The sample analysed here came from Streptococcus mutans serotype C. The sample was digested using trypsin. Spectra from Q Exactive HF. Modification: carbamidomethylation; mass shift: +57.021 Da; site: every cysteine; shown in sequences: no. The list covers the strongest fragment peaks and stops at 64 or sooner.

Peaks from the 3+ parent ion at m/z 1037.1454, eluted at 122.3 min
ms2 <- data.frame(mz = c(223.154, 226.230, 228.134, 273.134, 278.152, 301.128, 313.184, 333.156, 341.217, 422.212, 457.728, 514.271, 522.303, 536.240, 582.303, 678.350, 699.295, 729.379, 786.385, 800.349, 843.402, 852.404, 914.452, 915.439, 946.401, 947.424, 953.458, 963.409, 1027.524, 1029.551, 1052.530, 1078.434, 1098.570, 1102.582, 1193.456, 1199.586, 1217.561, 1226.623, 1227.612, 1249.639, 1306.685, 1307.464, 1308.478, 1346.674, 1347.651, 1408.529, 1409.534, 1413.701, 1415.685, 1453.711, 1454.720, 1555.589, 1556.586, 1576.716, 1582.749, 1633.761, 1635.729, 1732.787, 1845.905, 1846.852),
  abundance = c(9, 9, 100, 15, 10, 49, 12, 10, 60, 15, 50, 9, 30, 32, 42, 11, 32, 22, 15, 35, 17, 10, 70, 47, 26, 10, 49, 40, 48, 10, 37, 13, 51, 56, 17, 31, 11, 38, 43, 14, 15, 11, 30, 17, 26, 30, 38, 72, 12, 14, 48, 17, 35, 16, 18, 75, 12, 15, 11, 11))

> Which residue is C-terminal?
Lysine (K).

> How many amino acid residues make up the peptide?
A total of 26 residues.

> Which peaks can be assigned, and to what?
278.152 y2+ +MK, 536.240 y4+ +EE, 699.295 y5+ +Y, 800.349 y6+ +T, 963.409 y7+ +Y, 1078.434 y8+ +D, 1193.456 y9+ +N[Deamidated], 1308.478 y10+ +D, 1409.534 y11+ +T, 1556.586 y12+ +F, 301.128 b2+ +HY, 582.303 b5+ +PIA, 729.379 b6+ +F, 843.402 b7+ +N, 422.212 b7++, 914.452 b8+ +A, 457.728 b8++, 1027.524 b9+ +L, 514.271 b9++, 1098.570 b10+ +A, 1226.623 b11+ +Q, 1454.720 b13+ +ID, 946.401 y7-NH3+, 273.134 a2+, 313.184 int. LAQ, 333.156 int. AFN

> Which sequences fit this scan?
HYPIAFNALAQIDVFTDN[Deamidated]DYTYEEMK
Confidence in the match: 99%

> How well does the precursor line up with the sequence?
That is an error of +2.6 ppm, since the calculated m/z is 1037.1427.